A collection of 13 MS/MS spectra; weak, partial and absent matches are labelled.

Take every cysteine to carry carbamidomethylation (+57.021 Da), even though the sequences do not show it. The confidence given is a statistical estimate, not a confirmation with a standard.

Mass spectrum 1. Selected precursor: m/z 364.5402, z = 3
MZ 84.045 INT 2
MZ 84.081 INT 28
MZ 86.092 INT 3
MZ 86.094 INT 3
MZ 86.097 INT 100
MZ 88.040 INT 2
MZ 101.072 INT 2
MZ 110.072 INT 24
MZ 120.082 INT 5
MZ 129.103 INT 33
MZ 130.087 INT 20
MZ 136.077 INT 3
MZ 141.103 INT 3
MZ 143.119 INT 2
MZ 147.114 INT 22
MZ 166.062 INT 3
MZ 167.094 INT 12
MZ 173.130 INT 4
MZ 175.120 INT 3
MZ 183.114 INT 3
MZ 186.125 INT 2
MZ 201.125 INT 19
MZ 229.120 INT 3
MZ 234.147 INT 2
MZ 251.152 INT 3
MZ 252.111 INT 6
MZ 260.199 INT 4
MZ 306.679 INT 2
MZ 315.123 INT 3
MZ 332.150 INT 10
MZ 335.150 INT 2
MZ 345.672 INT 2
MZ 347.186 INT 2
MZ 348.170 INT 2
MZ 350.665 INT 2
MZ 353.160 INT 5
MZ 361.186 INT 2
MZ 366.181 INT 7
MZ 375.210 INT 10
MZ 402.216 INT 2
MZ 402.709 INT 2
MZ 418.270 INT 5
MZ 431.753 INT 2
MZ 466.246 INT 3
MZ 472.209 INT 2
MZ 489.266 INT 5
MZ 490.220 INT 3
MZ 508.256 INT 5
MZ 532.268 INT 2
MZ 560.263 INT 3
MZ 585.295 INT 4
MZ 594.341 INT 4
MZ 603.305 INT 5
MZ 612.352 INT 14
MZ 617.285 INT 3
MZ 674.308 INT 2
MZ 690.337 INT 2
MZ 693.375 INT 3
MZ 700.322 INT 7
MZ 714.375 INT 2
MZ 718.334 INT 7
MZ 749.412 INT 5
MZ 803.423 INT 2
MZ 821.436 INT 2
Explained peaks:
ion	m/z
imm(L/I)	86.10
y1-H2O	129.10
imm(K-NH3)	84.08
y1	147.11
y1-NH3	130.09
a2	201.13
y6^2	375.21
b6	718.33
b6-H2O	700.32
y6	749.41
imm(F)	120.08
y8^2	489.27
b5	603.31
b5-H2O	585.30
y2	260.20
int(N[Deamidated]INF)	490.22
b2	229.12
a6	690.34
y7^2	431.75
imm(D)	88.04
Best match: LN[Deamidated]INFDLIK at M+1
Est. probability: 90%
PTMs: deamidation on N2
Order taken from the database: N4-F5

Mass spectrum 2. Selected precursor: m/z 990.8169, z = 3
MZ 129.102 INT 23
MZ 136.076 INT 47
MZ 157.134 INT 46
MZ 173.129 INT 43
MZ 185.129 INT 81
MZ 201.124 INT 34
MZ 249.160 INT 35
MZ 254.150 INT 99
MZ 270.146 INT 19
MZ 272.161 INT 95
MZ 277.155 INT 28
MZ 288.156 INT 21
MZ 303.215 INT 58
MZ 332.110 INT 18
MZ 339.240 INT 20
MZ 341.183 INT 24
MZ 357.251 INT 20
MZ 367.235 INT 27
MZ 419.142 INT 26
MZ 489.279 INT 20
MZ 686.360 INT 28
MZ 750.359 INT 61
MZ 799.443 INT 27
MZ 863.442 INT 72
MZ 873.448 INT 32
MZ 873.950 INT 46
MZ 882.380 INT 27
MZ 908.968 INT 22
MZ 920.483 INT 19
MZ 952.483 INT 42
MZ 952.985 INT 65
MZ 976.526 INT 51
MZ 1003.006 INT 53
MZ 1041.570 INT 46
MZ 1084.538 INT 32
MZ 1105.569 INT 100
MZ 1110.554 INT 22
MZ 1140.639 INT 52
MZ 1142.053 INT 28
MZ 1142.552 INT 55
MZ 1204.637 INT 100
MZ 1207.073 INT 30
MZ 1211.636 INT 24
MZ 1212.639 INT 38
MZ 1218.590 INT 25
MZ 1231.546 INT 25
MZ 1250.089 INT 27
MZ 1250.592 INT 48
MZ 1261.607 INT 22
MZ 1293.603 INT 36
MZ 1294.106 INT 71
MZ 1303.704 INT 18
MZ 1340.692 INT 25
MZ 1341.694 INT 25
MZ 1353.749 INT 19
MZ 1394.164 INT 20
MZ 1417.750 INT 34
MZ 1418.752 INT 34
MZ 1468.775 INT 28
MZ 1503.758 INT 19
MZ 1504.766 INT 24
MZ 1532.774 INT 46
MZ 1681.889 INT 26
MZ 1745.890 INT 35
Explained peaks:
ion	m/z
y9	1105.57
y10	1204.64
b3-H2O	254.15
b3	272.16
b2	185.13
y7	863.44
y24^2+i	1294.11
y18^2+i	952.99
y6	750.36
y2	303.22
y21^2+i	1142.55
y19^2	1003.01
y10-CH4SO	1140.64
y8	976.53
y23^2+i	1250.59
imm(Y)	136.08
y9-CH4SO	1041.57
y13	1532.77
a2	157.13
y16^2+i	873.95
int(SL-CO)	173.13
y18^2	952.48
y24^2	1293.60
y16	1745.89
int(SL)	201.12
y12+i	1418.75
y12	1417.75
y16^2	873.45
y20^2	1084.54
y13-CH4SO	1468.78
y6-CH4SO	686.36
y21^2	1142.05
y7-CH4SO	799.44
b4-H2O	367.24
y23^2	1250.09
y16-CH4SO	1681.89
int(SSED)	419.14
y1-H2O	129.10
y24-CH4SO^2	1261.61
y17^2	908.97
int(SLS)	288.16
y4	489.28
y12-CH4SO	1353.75
y18-CH4SO^2	920.48
int(SLS-H2O)	270.15
int(SED)	332.11
y11	1303.70
Best match: LASLSSEDYTSAGGVDNVVEIINM[Oxidation]ADRK
Est. probability: 99%
PTMs: oxidation on M24
Precursor error: +0.0 ppm
Order taken from the database: L1-A2, S6-E7, G13-V15, N23-M24, A25-D26, R27-K28

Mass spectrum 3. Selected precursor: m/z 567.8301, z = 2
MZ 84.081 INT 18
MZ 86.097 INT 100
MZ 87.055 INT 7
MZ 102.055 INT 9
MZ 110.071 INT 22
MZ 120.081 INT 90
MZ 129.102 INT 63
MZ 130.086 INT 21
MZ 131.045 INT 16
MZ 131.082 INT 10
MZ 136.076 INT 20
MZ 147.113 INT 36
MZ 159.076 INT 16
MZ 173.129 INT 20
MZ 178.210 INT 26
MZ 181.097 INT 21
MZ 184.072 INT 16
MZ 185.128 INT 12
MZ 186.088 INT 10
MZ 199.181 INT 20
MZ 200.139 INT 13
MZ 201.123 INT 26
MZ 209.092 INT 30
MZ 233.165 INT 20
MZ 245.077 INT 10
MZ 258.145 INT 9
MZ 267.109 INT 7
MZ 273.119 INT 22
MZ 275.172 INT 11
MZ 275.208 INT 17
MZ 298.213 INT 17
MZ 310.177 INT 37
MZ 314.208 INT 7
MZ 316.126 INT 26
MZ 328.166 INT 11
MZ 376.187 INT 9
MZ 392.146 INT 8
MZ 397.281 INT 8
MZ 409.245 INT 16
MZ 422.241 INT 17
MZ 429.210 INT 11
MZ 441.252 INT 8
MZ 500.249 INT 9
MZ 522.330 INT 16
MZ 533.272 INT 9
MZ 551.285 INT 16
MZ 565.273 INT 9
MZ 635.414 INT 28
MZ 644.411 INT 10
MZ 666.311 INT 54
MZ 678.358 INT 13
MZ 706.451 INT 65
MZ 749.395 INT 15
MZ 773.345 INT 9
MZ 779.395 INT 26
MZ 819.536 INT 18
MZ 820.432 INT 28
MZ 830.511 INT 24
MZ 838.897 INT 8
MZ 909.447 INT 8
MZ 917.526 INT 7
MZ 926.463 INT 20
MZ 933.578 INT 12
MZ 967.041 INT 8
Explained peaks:
ion	m/z
imm(L/I)	86.10
y6	706.45
y1-H2O	129.10
y2	310.18
y1	147.11
y5	635.41
y1-NH3	130.09
imm(Y)	136.08
y7	819.54
imm(K-NH3)	84.08
int(IAL)	298.21
y3	409.25
y4	522.33
a1	102.06
int(ALLV)	397.28
Best match: [Acetyl]-SAN[Deamidated]IALLVYK
Est. probability: 60%
Lower-ranked matches: [Acetyl]-SANIALLVYK at M+1 30%
The extra dalton could be deamidation or an isotope peak.

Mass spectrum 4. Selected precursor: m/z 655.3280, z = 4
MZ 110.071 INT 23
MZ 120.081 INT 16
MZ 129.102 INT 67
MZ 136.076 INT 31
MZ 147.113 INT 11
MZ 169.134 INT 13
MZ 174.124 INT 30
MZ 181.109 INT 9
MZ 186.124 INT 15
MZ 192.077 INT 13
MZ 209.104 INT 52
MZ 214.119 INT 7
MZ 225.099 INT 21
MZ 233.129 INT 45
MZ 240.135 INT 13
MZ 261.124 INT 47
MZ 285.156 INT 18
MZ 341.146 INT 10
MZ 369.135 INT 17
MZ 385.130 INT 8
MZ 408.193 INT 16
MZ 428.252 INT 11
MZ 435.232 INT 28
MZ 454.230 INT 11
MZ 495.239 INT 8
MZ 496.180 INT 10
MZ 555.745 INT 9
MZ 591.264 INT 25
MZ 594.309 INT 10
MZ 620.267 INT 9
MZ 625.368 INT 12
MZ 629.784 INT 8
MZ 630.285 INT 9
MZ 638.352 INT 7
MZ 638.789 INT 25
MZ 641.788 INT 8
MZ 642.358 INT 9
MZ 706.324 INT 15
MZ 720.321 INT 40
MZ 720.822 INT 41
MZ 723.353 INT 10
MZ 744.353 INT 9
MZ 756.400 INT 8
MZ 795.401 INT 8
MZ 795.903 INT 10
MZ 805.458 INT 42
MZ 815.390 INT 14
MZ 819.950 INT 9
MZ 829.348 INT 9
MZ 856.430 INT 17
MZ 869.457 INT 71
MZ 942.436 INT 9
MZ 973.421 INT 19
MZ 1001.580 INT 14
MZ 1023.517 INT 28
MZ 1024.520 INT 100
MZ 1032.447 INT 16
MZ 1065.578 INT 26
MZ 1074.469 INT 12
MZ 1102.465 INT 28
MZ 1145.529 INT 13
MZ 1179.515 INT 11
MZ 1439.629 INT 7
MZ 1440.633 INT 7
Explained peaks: no assignments
Best match: no peptide assigned

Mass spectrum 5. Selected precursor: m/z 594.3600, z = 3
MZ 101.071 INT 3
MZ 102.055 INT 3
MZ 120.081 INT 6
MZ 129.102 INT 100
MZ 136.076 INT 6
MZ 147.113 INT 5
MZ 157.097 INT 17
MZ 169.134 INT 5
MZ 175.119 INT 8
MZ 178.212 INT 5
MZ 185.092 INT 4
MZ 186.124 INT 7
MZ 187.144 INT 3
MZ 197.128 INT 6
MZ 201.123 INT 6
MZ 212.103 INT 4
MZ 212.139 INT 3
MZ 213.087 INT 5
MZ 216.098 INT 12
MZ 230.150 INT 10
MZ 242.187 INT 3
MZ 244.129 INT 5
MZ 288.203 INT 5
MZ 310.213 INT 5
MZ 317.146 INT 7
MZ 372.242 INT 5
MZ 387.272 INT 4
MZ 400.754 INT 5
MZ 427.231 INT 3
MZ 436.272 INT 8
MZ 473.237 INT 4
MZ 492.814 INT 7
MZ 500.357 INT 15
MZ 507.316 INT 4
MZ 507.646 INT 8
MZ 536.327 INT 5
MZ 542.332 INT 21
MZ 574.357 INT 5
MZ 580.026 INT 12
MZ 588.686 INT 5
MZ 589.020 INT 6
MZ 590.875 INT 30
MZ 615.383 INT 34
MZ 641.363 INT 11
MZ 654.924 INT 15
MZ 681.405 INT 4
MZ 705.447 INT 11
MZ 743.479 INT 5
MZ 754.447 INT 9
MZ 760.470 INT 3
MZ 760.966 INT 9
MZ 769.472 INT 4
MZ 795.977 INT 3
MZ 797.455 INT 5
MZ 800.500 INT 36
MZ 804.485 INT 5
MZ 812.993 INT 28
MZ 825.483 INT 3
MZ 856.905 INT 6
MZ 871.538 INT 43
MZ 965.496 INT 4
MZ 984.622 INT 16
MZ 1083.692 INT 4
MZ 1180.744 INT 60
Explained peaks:
ion	m/z
y11	1180.74
y8	871.54
y7	800.50
y5	615.38
y11^2	590.88
y15^2	812.99
y15^3	542.33
y9	984.62
y4	500.36
y12^2	654.92
int(SQ)	216.10
y13^2	705.45
int(TK)	230.15
y14-NH3^2	760.97
y1	175.12
y8^2	436.27
int(GK)	186.12
int(SQT)	317.15
y9^2	492.81
int(PV)	197.13
y6	743.48
y7^2	400.75
int(KD)	244.13
int(PV-CO)	169.13
int(PVI)	310.21
y6^2	372.24
y2	288.20
y15-NH3^2	804.49
y10	1083.69
y3	387.27
y14^2	769.47
int(TK-H2O)	212.14
imm(Q)	101.07
y14-H2O^2	760.47
Best match: [Acetyl]-ISQTKPVIAGKDLVLR at M+1
Est. probability: 98%
PTMs: acetylation on the N-terminus
Order taken from the database: none

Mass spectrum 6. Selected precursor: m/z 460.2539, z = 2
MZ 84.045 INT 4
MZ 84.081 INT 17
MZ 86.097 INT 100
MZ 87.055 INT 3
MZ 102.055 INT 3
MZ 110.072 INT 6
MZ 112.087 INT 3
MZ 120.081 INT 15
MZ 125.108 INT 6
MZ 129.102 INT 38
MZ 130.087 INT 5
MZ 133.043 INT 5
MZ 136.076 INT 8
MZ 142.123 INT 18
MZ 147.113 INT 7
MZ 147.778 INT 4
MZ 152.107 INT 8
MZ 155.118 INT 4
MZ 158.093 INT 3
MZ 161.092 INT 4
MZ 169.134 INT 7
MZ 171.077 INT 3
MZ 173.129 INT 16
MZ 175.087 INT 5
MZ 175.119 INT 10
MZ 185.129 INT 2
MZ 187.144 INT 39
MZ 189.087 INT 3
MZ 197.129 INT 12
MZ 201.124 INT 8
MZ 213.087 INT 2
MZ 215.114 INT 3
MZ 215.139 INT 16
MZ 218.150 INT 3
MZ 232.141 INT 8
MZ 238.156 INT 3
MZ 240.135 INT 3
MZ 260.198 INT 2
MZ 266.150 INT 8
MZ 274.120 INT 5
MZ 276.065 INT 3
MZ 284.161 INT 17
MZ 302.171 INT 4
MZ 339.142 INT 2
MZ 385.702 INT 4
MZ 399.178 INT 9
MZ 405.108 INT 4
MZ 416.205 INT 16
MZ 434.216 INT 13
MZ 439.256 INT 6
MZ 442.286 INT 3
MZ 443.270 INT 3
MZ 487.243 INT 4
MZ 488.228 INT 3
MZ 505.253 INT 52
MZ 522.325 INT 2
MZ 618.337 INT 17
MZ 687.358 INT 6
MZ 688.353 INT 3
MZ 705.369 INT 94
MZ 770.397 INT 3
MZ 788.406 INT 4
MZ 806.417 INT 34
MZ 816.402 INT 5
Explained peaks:
ion	m/z
imm(L/I)	86.10
y6	705.37
y4	505.25
a2	187.14
y7	806.42
y5	618.34
b3-H2O	284.16
y3-H2O	416.21
int(SI-CO)	173.13
b2	215.14
y3	434.22
b2-H2O	197.13
y1	175.12
int(SI)	201.12
y2	232.14
y6-H2O	687.36
int(AW[Oxidation])	274.12
y4-H2O	487.24
int(TS-CO)	161.09
b3	302.17
y7-H2O	788.41
y6-H2O+i	688.35
y1-NH3	158.09
int(TS)	189.09
y2-NH3	215.11
y4-NH3	488.23
int(TS-H2O)	171.08
imm(R-NH3)	112.09
int(IA)	185.13
Best match: LTSIAW[Oxidation]GR
Est. probability: 99%
PTMs: oxidation on W6
Precursor error: +1.0 ppm
Order taken from the database: none

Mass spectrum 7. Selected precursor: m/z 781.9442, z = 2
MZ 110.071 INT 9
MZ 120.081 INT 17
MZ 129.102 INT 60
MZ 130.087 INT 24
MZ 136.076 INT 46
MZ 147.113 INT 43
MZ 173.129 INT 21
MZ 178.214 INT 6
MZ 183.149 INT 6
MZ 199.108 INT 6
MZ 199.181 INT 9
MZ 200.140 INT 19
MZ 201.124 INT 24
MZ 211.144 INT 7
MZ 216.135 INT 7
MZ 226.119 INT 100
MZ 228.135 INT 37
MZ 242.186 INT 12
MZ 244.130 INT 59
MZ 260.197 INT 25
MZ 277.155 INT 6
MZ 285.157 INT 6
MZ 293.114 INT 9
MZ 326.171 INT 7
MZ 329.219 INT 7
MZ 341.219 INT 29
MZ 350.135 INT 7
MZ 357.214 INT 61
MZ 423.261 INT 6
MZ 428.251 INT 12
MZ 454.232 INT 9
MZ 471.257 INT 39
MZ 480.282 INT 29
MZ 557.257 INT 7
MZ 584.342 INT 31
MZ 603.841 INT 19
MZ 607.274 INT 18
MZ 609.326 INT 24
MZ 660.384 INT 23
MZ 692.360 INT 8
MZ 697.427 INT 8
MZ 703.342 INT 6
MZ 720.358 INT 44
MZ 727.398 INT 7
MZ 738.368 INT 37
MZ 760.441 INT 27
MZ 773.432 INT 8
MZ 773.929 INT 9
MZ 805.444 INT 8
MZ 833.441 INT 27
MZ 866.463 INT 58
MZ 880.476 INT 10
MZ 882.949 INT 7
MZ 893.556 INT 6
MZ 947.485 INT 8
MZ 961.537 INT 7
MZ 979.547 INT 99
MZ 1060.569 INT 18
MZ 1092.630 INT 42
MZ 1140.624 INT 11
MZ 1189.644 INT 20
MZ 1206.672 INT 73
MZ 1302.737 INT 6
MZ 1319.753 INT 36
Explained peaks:
ion	m/z
y8	979.55
y10	1206.67
y1-H2O	129.10
y7	866.46
imm(Y)	136.08
y6-H2O	720.36
y1	147.11
y9	1092.63
y6	738.37
int(LN)	228.14
y11	1319.75
y4	480.28
int(ILN)	341.22
y2	260.20
y1-NH3	130.09
y5	609.33
y11^2	660.38
y10-NH3	1189.64
int(LN-CO)	200.14
y10^2	603.84
y2-H2O	242.19
int(EGY)	350.14
y8-H2O	961.54
y3	423.26
int(YI)	277.16
Best match: [Acetyl]-SILNILKEEGYIK at M+1
Est. probability: 99%
PTMs: acetylation on the N-terminus
Order taken from the database: S1-I2

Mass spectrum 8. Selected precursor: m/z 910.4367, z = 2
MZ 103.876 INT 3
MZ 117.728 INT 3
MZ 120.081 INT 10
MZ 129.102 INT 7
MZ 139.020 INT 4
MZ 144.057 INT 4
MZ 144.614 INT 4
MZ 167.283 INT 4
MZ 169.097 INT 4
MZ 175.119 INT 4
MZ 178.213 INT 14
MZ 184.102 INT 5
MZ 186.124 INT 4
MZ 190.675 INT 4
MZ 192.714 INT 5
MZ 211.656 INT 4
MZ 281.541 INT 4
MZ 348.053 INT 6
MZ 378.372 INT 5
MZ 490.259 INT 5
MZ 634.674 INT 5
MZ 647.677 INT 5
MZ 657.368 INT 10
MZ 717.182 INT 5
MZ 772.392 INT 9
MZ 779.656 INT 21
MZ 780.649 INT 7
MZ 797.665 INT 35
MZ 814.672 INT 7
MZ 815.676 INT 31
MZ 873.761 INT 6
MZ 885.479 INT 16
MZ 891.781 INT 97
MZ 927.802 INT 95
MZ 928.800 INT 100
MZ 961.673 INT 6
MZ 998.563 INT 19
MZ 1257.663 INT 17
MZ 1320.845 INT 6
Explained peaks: no assignments
Best match: none found

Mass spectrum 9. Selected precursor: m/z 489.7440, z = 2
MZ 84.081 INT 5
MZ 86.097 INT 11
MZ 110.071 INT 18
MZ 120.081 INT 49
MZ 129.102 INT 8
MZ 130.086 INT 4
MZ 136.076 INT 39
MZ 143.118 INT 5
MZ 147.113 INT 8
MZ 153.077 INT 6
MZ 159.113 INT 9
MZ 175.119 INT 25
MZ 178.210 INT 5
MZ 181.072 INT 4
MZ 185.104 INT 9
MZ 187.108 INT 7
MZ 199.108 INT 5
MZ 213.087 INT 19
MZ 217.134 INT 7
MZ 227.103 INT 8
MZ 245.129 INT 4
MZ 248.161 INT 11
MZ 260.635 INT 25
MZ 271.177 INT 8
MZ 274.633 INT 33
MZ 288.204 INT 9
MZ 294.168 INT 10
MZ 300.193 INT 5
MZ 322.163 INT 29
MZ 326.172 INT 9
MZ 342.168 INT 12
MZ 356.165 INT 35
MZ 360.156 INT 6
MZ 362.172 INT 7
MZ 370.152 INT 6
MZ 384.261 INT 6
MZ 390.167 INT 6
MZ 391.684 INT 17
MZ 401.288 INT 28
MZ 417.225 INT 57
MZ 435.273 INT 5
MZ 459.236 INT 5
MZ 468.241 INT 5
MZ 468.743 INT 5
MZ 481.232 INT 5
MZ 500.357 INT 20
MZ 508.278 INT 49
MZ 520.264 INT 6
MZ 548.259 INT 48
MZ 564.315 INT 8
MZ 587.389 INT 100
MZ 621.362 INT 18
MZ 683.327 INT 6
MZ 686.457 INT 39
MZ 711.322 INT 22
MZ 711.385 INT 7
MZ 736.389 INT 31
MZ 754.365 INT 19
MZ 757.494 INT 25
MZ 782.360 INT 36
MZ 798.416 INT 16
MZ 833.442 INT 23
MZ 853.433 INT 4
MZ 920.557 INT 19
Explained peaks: no assignments
Best match: no reliable match

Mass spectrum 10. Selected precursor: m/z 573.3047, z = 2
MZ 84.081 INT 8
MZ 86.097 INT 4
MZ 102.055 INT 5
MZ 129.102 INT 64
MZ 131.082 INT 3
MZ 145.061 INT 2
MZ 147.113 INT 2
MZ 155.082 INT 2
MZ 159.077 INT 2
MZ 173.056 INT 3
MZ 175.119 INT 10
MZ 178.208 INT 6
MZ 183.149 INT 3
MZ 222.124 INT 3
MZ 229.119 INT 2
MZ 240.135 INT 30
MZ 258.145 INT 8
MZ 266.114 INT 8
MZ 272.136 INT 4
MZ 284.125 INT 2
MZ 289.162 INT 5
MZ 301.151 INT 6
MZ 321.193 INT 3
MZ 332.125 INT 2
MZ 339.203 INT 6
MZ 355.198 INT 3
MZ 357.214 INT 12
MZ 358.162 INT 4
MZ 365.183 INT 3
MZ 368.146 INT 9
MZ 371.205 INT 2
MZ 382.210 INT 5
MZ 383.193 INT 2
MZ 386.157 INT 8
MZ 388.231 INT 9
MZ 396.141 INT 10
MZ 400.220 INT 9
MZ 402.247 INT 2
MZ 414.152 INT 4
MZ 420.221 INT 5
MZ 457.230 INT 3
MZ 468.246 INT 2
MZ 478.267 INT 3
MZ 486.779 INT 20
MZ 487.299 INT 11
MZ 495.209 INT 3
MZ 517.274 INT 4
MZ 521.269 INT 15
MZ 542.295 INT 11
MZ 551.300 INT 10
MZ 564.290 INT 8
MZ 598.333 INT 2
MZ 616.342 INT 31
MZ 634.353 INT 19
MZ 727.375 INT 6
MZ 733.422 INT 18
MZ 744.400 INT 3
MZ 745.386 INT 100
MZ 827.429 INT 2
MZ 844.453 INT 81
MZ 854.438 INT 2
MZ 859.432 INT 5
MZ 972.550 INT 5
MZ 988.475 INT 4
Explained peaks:
ion	m/z
y6	745.39
y7	844.45
y5	616.34
y8^2	486.78
int(KVE)	357.21
y4	487.30
y1	175.12
y3	388.23
imm(K-NH3)	84.08
y6-H2O	727.38
int(KVE-H2O)	339.20
y2	289.16
imm(E)	102.06
y8	972.55
y2-NH3	272.14
int(VEE)	358.16
y8-NH3^2	478.27
int(VEEV)	457.23
y3-NH3	371.21
y5-H2O	598.33
int(VE)	229.12
y7-NH3	827.43
Best match: [Acetyl]-EKVEEVVNR at M+2
Est. probability: 99%
PTMs: acetylation on the N-terminus
Order taken from the database: none

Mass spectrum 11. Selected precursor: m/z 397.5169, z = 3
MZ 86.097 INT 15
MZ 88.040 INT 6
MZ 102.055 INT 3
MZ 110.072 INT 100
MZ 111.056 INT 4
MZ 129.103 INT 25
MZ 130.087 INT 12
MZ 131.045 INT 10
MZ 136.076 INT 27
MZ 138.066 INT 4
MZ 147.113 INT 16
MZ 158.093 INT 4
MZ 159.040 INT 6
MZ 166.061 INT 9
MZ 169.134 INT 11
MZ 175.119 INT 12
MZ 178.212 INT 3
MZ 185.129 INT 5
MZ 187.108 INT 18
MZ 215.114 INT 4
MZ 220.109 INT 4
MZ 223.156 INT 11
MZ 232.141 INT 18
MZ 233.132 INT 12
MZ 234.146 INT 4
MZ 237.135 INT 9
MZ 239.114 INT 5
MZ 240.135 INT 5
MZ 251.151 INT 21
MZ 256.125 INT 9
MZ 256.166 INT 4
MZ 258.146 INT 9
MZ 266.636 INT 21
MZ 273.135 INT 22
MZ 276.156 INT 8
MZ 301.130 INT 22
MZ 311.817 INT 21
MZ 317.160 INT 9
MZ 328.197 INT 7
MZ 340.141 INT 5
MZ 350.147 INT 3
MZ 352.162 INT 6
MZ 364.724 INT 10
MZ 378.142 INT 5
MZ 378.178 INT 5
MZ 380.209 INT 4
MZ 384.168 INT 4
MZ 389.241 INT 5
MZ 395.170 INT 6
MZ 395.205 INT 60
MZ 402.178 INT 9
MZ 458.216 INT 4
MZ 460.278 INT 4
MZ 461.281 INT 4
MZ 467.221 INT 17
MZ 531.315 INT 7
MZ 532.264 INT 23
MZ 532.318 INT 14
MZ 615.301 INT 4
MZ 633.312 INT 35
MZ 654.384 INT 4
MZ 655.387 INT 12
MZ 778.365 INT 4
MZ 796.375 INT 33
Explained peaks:
ion	m/z
imm(H)	110.07
y3	395.21
y5	633.31
y6	796.38
imm(Y)	136.08
y4	532.26
int(HY-CO)	273.14
int(HY)	301.13
y7^3	311.82
y4^2	266.64
y2	232.14
y7^2	467.22
y1	175.12
y5^2	317.16
int(HYT)	402.18
int(VH)	237.14
imm(D)	88.04
int(TH)	239.11
y3-NH3	378.18
y2-NH3	215.11
y1-NH3	158.09
y7-H2O^2	458.22
int(HYT-H2O)	384.17
y6-H2O	778.37
y5-H2O	615.30
Best match: [Acetyl]-DVHYTHYGR at M+1
Est. probability: 90%
PTMs: acetylation on the N-terminus
Order taken from the database: D1-V2

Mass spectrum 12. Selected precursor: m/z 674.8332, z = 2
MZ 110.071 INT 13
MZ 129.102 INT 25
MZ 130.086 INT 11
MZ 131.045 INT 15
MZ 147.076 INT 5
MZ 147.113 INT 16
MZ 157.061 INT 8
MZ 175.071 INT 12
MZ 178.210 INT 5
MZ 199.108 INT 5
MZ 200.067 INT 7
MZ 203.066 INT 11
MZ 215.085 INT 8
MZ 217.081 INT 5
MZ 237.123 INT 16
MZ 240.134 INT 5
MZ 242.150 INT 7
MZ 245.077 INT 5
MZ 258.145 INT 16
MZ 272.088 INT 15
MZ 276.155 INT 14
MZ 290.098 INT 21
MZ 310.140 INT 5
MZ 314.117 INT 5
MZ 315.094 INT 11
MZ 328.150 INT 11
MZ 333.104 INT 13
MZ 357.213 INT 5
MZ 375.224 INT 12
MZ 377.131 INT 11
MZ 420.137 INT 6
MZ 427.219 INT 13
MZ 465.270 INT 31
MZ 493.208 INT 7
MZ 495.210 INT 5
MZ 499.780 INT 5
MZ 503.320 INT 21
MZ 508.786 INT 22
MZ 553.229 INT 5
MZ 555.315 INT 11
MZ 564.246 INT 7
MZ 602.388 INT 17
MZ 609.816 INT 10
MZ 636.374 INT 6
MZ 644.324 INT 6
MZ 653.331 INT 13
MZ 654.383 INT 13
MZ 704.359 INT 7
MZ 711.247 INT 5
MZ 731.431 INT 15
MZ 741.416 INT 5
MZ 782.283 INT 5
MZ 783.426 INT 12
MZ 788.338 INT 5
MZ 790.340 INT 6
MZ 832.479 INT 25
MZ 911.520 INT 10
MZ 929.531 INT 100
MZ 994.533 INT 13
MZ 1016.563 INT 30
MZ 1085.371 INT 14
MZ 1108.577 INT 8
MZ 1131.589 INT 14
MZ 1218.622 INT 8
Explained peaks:
ion	m/z
y8	929.53
y8^2	465.27
y9	1016.56
y1-H2O	129.10
y7	832.48
y9^2	508.79
int(SDS)	290.10
y4	503.32
y5	602.39
y1	147.11
y2-H2O	258.15
y6	731.43
int(SDS-H2O)	272.09
y2	276.16
y10	1131.59
int(PTEVKV)	654.38
int(PTEV)	427.22
int(SD-CO)	175.07
y3	375.22
y1-NH3	130.09
int(SD)	203.07
int(PTE)	328.15
int(PTEVK)	555.32
y8-H2O	911.52
y11^2	609.82
y11	1218.62
int(PT)	199.11
int(PTE-H2O)	310.14
y9-H2O^2	499.78
y3-H2O	357.21
b2	217.08
Best match: [Acetyl]-SSDSPTEVKVEK at M+1
Est. probability: 90%
PTMs: acetylation on the N-terminus
Order taken from the database: none

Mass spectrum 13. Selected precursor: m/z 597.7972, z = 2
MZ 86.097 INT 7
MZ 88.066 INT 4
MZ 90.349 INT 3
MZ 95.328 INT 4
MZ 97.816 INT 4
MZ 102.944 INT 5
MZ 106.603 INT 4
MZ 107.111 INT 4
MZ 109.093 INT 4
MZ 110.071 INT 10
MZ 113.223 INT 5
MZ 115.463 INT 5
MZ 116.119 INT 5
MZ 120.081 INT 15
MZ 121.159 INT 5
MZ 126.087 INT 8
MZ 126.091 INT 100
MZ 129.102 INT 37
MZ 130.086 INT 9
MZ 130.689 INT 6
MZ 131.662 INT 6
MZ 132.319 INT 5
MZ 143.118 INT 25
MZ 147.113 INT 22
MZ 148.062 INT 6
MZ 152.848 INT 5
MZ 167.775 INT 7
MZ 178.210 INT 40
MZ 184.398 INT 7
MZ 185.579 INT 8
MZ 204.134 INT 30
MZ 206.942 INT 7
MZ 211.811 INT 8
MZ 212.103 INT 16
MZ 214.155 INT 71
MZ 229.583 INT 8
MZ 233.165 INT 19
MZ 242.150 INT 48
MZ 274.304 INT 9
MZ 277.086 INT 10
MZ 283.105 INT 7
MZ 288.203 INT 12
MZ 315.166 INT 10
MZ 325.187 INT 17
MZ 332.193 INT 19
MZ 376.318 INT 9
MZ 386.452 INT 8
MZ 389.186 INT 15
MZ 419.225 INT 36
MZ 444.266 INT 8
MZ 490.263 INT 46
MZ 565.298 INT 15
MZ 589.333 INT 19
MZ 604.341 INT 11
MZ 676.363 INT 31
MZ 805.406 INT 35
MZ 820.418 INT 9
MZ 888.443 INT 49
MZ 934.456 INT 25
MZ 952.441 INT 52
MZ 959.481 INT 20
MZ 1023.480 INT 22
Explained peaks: no assignments
Best match: no confident match

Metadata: Organism(s): Borreliella burgdorferi. Cultured spirochetes; membrane proteins enriched by surface biotinylation, total proteome fractionated by high pH reversed-phase chromatography; tryptic digests analysed by LC-MS/MS (Q Exactive and other instruments).